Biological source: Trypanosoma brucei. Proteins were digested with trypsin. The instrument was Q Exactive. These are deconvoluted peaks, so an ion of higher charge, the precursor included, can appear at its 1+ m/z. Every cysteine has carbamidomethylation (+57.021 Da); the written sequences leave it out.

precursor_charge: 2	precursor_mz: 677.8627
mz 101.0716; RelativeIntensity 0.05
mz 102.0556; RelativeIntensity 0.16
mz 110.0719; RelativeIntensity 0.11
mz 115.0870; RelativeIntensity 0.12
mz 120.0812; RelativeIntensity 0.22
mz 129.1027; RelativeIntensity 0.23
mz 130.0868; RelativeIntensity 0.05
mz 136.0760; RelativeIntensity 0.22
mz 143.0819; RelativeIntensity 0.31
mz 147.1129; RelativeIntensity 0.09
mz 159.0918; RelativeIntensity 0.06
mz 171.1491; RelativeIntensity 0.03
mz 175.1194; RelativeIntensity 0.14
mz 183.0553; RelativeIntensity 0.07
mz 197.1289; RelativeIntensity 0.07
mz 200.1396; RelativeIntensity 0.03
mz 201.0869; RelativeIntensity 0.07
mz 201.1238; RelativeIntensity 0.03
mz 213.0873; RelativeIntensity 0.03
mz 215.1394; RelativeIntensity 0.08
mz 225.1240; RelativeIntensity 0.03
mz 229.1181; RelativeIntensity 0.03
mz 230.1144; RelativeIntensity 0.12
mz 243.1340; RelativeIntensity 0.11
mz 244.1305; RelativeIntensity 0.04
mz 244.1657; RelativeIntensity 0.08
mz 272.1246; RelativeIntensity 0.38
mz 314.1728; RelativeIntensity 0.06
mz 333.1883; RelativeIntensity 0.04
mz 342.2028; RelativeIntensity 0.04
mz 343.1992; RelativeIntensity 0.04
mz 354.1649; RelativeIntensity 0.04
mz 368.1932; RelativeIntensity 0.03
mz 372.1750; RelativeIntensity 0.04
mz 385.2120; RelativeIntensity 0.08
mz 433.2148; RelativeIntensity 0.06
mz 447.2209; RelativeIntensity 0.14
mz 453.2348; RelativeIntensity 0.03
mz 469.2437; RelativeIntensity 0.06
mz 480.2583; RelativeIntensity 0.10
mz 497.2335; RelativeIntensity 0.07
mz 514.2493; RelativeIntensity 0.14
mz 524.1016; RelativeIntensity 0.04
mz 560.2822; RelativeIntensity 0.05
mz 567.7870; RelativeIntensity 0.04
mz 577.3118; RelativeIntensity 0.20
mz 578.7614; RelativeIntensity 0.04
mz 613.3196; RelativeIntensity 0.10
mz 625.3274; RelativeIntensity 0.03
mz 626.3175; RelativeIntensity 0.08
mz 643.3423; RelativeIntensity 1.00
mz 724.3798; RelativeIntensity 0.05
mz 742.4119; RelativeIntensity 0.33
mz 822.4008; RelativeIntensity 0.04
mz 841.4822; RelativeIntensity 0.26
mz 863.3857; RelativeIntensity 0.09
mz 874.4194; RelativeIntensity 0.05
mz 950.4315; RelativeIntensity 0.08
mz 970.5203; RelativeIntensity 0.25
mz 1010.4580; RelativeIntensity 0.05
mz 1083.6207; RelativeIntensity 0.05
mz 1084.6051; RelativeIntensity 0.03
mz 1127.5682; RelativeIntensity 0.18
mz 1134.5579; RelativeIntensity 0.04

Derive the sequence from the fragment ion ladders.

Precursor: m/z 677.8627; charge: 2+; neutral mass: 1353.711 Da.

y-ion ladder, read starting at the C-terminus, from H2O plus a proton (19.018):
y1 147.1129: +128.0951 = K
y ion 447.2209: +300.1080 = possibly H + Y, or N + W (order not shown)
y ion 643.3423: +196.1214 = possibly P + V (order not shown)
y ion 742.4119: +99.0696 = V
y ion 841.4822: +99.0703 = V
y ion 970.5203: +129.0381 = E
The whole peptide (MH+) lies 384.20 above the last y ion, matching residues left unassigned

In the b series, reading runs from the N-terminus and begins at a proton (1.007):
b2 143.0819: +142.0746 = maybe A + A
b3 272.1246: +129.0427 = E
b4 385.2120: +113.0874 = L/I
b5 514.2493: +129.0373 = E
b6 613.3196: +99.0703 = V

Combined: <142.0746>ELEVV<196.1214><300.1080>K. These steps give only the mass of each gap. Each L may be isoleucine.

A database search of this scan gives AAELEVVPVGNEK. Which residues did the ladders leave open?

142.0746 Da is AA, whose residues add up to 142.074.
196.1214 Da is PV, whose residues add up to 196.121.
300.1080 Da is GNE, whose residues add up to 300.107.
The whole peptide comes to 1353.714 Da, against 1353.711 measured.

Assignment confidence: high, 99%
Fragment ions:
y1 147.1129
y4 447.2209
y6 643.3423
y7 742.4119
y8 841.4822
y9 970.5203
b2 143.0819
b3 272.1246
b4 385.2120
b5 514.2493
b6 613.3196
y1-H2O 129.1027
y1-NH3 130.0868
y6-H2O 625.3274
y6-NH3 626.3175
a2 115.0870
a3 244.1305
internal VP 197.1289
internal AE 201.0869
internal EV-CO 201.1238
internal EL-CO 215.1394
internal EL-H2O 225.1240
internal EV 229.1181
internal EL 243.1340
internal AEL 314.1728
internal LEV 342.2028
internal ELE-H2O 354.1649
internal PVGN 368.1932
internal ELE 372.1750
internal PVGNE 497.2335
immonium E 102.0556